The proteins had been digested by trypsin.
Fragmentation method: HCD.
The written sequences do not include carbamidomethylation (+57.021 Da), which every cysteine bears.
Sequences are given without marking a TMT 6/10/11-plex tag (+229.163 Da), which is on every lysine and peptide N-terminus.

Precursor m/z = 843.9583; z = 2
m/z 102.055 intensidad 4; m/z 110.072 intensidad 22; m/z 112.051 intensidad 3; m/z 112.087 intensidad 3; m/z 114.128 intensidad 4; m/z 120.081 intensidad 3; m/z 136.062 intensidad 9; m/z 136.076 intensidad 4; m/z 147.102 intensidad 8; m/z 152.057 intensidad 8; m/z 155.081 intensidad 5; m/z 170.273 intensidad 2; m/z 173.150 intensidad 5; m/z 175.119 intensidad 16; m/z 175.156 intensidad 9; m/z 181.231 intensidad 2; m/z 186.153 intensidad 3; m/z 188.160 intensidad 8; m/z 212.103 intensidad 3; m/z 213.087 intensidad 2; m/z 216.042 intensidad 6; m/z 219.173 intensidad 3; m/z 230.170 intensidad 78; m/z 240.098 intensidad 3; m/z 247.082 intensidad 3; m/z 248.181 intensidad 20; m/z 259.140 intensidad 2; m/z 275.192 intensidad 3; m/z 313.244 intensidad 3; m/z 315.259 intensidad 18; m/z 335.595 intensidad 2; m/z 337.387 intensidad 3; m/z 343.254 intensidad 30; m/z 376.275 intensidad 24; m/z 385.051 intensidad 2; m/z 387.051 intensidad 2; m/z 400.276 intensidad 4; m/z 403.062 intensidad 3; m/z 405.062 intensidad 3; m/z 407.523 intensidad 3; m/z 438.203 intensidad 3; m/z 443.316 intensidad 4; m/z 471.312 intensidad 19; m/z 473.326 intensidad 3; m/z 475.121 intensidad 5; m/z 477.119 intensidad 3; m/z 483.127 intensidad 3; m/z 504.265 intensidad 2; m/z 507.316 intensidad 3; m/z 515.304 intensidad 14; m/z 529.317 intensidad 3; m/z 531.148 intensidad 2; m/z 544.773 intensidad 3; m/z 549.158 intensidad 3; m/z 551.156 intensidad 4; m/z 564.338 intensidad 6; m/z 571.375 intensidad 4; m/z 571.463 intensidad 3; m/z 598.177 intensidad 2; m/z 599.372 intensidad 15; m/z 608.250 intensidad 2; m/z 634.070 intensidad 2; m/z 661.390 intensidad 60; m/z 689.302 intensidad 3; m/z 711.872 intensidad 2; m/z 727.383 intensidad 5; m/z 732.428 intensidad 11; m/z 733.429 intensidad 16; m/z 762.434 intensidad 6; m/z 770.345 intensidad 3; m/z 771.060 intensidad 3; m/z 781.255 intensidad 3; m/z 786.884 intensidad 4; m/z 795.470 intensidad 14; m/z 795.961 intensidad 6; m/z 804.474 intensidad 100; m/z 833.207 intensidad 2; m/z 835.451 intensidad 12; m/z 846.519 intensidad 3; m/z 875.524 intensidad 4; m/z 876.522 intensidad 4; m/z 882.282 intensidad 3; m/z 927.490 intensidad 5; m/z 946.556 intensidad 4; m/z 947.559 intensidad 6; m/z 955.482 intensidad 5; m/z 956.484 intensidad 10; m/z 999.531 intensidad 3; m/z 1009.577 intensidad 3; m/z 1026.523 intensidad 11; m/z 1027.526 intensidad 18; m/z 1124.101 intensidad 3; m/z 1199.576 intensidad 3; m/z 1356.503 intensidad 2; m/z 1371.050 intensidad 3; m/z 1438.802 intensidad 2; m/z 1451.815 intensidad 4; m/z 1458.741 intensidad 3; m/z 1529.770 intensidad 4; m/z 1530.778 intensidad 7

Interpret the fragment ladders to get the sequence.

A precursor at m/z 843.9583 with charge 2+ means a neutral mass of 1685.902 Da.

y series, read from the C-terminus, starting from water plus a proton (19.018):
y1 376.275: +357.257 = K(+229.16)
y2 507.316: +131.041 = M
y3 564.338: +57.022 = G
y4 661.390: +97.052 = P
y5 732.428: +71.038 = A
Step from the last y ion to MH+: 954.48 = an unassigned stretch

b series (read from the N-terminus; start 1.007, a proton):
b1 343.254: +342.247 = L/I with the terminal +229.16
b2 471.312: +128.058 = Q
b3 599.372: +128.060 = Q
b 955.482: +356.110 = an unassigned stretch
b 1026.523: +71.041 = A

That gives LQQ<356.110>APGMK; these steps do not settle the rest. Any L could be I.

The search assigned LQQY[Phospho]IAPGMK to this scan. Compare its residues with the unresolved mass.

- Y[Phospho]I: calculated 356.114, observed 356.110
Its calculated mass is 1685.898 Da, and the precursor gives 1685.902.

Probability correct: 99%
Marked peaks:
mz,ion
230.170,cleaved tag
661.390,y4
343.254,b1
376.275,y1
471.312,b2
315.259,a1
599.372,b3
835.451,prec-NH3++
732.428,y5
1026.523,b6
216.042,Y(ph) immonium
564.338,y3
955.482,b5
927.490,a5
136.076,Y immonium
443.316,a2
571.375,a3
544.773,y7++
1199.576,y8-NH3
507.316,y2